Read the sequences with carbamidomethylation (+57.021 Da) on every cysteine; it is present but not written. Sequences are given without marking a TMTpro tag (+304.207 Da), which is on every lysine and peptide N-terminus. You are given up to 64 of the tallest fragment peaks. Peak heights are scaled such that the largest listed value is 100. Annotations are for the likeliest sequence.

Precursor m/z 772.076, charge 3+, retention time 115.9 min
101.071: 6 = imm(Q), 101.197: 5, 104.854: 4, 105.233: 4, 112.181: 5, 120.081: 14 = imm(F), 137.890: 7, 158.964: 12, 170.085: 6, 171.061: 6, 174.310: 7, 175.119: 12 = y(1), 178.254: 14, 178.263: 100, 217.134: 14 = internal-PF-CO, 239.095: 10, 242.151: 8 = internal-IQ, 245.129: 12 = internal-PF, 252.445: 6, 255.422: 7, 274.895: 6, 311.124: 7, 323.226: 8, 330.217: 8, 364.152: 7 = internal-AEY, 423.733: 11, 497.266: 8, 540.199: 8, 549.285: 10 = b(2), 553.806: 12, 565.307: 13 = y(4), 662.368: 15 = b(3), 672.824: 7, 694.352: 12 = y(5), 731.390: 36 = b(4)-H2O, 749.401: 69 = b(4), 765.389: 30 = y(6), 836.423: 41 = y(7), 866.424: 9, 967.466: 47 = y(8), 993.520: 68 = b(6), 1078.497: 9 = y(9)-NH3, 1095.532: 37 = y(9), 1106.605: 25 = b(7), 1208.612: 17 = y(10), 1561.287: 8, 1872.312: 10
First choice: EDLSPFIIQMAAEYVQR
How sure: firm
Mods: only the fixed ones; Theoretical neutral mass: 2313.2000 Da; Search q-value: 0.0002; Species: Mus musculus; Precursor neutral mass: 2313.206 Da

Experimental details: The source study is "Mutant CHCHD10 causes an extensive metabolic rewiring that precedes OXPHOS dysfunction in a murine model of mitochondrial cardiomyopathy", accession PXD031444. Taxon: Mus musculus. Sample details: material: heart. The proteins were cleaved with trypsin. Mass spectrometer Orbitrap Fusion Lumos, fragmentation HCD.